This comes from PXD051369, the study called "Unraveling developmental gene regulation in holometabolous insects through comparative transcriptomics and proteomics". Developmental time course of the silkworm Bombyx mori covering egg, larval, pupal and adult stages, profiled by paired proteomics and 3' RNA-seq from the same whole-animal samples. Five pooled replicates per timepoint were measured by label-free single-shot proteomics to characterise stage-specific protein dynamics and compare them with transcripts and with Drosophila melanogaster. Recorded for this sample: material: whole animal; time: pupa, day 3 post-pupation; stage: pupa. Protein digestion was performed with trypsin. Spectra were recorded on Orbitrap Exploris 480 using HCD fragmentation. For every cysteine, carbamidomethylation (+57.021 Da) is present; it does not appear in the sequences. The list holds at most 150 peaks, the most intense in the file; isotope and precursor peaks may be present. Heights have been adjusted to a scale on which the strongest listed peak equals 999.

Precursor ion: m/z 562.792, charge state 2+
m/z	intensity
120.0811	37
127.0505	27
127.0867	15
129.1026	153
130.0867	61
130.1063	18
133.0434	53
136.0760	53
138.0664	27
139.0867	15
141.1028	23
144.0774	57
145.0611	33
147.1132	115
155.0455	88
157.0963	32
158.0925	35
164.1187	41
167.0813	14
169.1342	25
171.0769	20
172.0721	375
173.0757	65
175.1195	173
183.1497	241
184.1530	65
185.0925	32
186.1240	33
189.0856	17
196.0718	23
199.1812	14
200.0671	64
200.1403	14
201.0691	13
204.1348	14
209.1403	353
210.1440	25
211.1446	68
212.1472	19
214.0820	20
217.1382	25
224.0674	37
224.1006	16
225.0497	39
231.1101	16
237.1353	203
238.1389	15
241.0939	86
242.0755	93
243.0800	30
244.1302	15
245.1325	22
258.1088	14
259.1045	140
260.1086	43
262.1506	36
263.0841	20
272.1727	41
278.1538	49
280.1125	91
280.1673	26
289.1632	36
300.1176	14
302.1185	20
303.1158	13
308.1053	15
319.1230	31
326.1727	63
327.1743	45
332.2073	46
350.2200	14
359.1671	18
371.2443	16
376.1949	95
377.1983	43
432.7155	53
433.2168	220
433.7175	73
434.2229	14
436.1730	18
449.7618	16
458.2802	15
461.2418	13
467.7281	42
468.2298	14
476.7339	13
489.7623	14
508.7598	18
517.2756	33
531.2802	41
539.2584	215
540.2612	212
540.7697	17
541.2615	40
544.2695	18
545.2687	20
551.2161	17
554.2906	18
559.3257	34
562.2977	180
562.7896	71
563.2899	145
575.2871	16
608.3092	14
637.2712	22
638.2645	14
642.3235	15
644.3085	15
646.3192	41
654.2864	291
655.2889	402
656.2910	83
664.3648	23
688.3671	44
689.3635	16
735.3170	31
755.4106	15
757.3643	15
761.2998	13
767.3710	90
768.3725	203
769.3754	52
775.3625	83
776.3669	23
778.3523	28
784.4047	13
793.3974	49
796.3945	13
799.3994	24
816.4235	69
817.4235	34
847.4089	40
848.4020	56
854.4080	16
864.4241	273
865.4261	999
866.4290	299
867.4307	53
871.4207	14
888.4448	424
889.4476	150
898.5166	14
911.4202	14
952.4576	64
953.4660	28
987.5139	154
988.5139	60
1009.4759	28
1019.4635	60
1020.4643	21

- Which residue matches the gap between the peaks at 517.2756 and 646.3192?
  Difference 129.0436, in line with glutamate (E) (residue mass 129.0426).

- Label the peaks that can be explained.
  y1 +R: 175.1195
y4 +LND: 517.2756
y5 +E: 646.3192
y6 +E: 775.3625
y7 +L: 888.4448
y8 +V: 987.5139
b2 +HV: 237.1353
b3 +L: 350.2200
b5 +EE: 608.3092
y1-NH3: 158.0925
y7-NH3: 871.4207
b3-H2O: 332.2073
a2: 209.1403
p 2+: 562.7896
a2 iso1: 210.1440
b2 iso1: 238.1389
y6 iso1: 776.3669
y7 iso1: 889.4476
y8 iso1: 988.5139

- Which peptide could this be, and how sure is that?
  {"HVLEELNDR": "99%"}
Looks chimeric with: NGSPIDYSGGR (2+, m/z 561.76): b2 172.0721, b3 259.1045, y3 289.1632, y4 376.1949, y5 539.2584, y6 654.2864, y7 767.3710, y8 864.4241